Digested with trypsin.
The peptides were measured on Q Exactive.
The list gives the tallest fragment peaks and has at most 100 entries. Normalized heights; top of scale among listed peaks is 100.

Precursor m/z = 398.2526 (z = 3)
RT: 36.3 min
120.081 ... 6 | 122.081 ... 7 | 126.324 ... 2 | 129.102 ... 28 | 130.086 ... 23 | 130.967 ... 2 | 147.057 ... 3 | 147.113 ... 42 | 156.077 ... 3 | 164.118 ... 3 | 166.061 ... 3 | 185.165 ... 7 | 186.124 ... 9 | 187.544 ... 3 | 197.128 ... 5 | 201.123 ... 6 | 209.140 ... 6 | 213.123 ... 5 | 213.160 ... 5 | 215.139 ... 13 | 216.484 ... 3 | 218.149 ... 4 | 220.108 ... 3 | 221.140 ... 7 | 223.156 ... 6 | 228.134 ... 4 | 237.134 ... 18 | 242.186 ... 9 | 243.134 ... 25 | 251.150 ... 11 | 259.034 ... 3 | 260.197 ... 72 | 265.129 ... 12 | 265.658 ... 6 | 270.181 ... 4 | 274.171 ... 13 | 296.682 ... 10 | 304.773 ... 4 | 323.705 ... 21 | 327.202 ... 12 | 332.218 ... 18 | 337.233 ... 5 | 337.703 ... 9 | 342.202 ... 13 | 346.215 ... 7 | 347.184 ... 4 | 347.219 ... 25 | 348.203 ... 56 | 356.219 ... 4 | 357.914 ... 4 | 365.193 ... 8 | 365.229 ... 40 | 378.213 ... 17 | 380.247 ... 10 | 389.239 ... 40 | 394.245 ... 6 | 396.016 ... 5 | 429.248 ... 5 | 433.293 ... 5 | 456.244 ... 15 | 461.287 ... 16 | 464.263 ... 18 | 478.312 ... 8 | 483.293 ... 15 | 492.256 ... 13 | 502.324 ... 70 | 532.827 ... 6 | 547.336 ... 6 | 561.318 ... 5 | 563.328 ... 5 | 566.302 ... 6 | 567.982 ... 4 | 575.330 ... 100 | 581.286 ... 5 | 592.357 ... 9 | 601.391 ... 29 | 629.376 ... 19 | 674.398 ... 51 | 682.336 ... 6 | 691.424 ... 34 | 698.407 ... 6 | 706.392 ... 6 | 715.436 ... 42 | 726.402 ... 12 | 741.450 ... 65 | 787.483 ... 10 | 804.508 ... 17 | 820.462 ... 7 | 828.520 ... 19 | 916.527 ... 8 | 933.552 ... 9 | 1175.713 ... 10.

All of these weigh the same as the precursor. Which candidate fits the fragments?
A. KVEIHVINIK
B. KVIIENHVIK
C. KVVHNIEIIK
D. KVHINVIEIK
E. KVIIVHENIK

Option: D; peptide: KVHINVIEIK. Count the b and y ions that match: 5 for A, 5 for B, 10 for C, 17 for D and 5 for E.

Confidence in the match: high, 99%
Peak labels: y1 = 147.113, y2 = 260.197, y3 = 389.239, y4 = 502.324, y5 = 601.391, y6 = 715.436, y7 = 828.520, y8^2 = 483.293, y9^2 = 532.827, b3 = 365.229, b4 = 478.312, b5 = 592.357, b5^2 = 296.682, b6 = 691.424, b6^2 = 346.215, b7 = 804.508, b8 = 933.552, y1-H2O = 129.102, y1-NH3 = 130.086, y2-H2O = 242.186, y6-NH3 = 698.407, b3-H2O = 347.219, b3-NH3 = 348.203, b4-NH3 = 461.287, b5-NH3 = 575.330, b6-NH3 = 674.398, b6-NH3^2 = 337.703, b7-NH3 = 787.483, b7-NH3^2 = 394.245, b8-NH3 = 916.527, a3 = 337.233, internal VI-CO = 185.165, internal VH-CO = 209.140, internal VI = 213.160, internal IE-CO = 215.139, internal HI-CO = 223.156, internal IN = 228.134, internal VH = 237.134, internal IE = 243.134, internal HI = 251.150, internal INV = 327.202, internal VIE = 342.202, internal IEI = 356.219, internal HIN = 365.193, internal NVIE = 456.244, internal VHIN = 464.263